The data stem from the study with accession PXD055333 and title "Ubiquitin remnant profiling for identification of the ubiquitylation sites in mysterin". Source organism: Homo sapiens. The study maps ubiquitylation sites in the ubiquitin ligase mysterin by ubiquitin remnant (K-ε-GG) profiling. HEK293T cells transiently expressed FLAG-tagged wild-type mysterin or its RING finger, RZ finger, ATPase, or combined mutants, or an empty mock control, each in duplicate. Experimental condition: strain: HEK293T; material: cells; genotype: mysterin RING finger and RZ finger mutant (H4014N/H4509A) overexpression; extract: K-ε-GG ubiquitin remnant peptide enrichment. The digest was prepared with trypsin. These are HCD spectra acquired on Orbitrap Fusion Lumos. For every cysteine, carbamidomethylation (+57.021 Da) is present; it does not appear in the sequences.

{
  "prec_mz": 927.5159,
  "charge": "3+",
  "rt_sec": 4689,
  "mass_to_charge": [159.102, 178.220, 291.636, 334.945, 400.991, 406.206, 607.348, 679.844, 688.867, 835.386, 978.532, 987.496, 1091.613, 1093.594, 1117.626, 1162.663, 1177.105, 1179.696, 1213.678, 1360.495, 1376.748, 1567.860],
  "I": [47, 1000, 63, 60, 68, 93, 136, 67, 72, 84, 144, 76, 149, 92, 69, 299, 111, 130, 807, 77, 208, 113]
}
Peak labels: 1213.68 is y12, 607.35 is y12(2+), 1376.75 is y13, 688.87 is y13(2+), 978.53 is b10, 1091.61 is b11, 1162.66 is b12, 1567.86 is b14, 406.21 is int K[GG]Y
Potential peptides: {"LIAHAGSLTNLAK[GG]YPASTVQILGAEK": 0.60}
Observed mass: 2779.526 Da